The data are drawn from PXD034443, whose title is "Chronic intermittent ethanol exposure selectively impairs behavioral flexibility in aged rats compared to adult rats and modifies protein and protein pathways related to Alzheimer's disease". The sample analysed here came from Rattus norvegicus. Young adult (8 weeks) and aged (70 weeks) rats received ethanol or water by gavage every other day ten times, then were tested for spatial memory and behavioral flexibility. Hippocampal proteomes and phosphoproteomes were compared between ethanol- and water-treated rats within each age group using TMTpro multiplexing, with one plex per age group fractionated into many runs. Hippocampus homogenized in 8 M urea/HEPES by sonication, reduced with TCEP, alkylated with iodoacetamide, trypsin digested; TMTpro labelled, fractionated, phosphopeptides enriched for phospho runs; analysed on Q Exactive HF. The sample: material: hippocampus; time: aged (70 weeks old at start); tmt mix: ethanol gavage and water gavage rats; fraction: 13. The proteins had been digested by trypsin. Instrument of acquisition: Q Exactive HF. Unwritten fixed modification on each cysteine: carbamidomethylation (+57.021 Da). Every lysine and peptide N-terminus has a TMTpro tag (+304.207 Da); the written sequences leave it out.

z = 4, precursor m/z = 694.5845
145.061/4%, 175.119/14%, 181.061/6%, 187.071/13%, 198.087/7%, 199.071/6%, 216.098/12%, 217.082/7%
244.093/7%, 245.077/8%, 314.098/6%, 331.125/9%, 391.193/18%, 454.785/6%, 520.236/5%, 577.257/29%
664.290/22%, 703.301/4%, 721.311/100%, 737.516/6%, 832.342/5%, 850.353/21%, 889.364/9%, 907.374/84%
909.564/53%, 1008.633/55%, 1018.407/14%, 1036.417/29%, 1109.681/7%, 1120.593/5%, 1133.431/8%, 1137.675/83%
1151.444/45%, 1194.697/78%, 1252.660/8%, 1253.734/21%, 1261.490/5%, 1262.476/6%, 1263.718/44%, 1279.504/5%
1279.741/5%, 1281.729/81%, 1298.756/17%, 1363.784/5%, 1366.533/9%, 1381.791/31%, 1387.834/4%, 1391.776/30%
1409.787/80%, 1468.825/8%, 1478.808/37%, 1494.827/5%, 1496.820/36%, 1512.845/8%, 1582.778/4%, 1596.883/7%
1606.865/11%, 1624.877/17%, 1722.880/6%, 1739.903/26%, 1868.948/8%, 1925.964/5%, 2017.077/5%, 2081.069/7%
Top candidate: KGDVEGSQSQDEGEGSGESER [99%]
Elemental formula: C98[13C]14H181N29[15N]4O48
Calculated monoisotopic mass: 2774.3088 Da
Mass error: +0.0 ppm
Share of listed intensity explained: 93%
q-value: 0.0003
Measured neutral mass: 2774.309 Da
Fragment matches:
- 175.119: y1
- 391.193: y3
- 520.236: y4
- 577.257: y5
- 664.290: y6
- 721.311: y7
- 850.353: y8
- 907.374: y9
- 1036.417: y10
- 1151.444: y11
- 1279.504: y12
- 1366.533: y13
- 737.516: b1
- 909.564: b3
- 1008.633: b4
- 1137.675: b5
- 1194.697: b6
- 1281.729: b7
- 1409.787: b8
- 1496.820: b9
- 1624.877: b10
- 1739.903: b11
- 1868.948: b12
- 1925.964: b13
- 703.301: y7-H2O
- 832.342: y8-H2O
- 889.364: y9-H2O
- 1018.407: y10-H2O
- 1133.431: y11-H2O
- 1261.490: y12-H2O
- 1262.476: y12-NH3
- 1263.718: b7-H2O
- 1391.776: b8-H2O
- 1478.808: b9-H2O
- 1606.865: b10-H2O
- 1722.880: b11-NH3
- 1109.681: a5
- 1253.734: a7
- 1381.791: a8
- 1468.825: a9
- 1596.883: a10
- 145.061: internal GS
- 187.071: internal EG
- 198.087: internal SQ-H2O
- 199.071: internal ES-H2O
- 216.098: internal SQ
- 217.082: internal ES
- 244.093: internal QD
- 245.077: internal DE
- 331.125: internal SQD